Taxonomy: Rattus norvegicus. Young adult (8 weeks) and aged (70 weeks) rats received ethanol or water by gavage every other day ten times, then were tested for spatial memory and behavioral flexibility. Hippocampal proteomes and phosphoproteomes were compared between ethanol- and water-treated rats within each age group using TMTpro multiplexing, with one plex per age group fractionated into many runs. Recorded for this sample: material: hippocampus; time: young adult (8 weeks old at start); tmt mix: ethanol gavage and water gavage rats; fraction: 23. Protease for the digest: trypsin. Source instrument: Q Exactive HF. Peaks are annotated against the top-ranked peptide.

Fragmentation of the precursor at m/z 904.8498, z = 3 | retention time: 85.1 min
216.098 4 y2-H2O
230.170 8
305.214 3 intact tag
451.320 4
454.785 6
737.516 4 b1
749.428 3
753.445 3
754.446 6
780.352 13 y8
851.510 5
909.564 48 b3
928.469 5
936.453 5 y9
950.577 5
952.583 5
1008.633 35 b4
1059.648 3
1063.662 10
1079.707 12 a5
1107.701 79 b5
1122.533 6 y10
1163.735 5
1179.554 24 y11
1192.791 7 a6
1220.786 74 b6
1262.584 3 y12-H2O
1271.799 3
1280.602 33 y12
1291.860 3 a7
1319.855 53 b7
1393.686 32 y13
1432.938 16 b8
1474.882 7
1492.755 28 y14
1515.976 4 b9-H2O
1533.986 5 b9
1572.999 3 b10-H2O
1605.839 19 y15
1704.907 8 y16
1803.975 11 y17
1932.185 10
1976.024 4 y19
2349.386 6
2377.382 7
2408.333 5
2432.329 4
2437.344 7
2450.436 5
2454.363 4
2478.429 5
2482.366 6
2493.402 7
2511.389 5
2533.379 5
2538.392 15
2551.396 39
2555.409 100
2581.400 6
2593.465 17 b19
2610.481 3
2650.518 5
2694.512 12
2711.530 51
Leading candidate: (tmtpro)-K(tmtpro)GDVVIVLTGWRPGSGFTNT
ID confidence: 99%
Formula: C111[13C]14H200N28[15N]4O34
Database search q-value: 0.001
Specificity: one end was not made by the enzyme
Order not shown by the fragments: G2-D3, P13-N19